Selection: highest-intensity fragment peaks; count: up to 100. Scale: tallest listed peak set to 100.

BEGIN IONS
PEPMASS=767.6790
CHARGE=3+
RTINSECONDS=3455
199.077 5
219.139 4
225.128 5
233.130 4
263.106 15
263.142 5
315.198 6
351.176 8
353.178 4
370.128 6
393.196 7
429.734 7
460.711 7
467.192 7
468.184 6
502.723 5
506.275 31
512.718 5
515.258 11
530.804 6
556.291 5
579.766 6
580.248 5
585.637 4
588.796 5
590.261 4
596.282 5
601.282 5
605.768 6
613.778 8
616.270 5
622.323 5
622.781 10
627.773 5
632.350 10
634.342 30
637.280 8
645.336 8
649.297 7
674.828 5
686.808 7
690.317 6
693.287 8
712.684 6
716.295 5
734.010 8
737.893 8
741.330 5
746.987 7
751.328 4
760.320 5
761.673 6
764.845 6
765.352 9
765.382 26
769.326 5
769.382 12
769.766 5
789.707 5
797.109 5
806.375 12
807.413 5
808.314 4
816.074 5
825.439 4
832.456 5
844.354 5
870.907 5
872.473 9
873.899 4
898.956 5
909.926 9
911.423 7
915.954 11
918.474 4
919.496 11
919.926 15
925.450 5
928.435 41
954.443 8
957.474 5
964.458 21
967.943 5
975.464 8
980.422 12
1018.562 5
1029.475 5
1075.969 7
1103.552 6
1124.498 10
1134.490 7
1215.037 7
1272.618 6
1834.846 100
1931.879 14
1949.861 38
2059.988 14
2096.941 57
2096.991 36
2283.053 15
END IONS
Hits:
1. GFFDPNTHENLTYMQLMSR, 0.99
Calculated mass: 2300.0354 Da | Mass error: -8.8 ppm | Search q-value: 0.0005 | Residues whose order the peaks leave open: G1-F2, P5-N10, M17-R19
Peak identities: 1834.846: y15, 2096.941: y17, 928.435: y7, 1949.861: y16, 506.275: y4, 634.342: y5, 765.382: y6, 1931.879: y16-H2O, 975.464: y16++, 911.423: y7-NH3, 393.196: y3, 467.192: b4, 761.673: prec-H2O+++, 1029.475: y8, 627.773: b11-H2O++, 760.320: b13-NH3++, 580.248: b10++

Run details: Experimental condition: extract: PBS wash with protease inhibitors. The digesting enzyme was trypsin. Mass spectrometer: timsTOF Pro.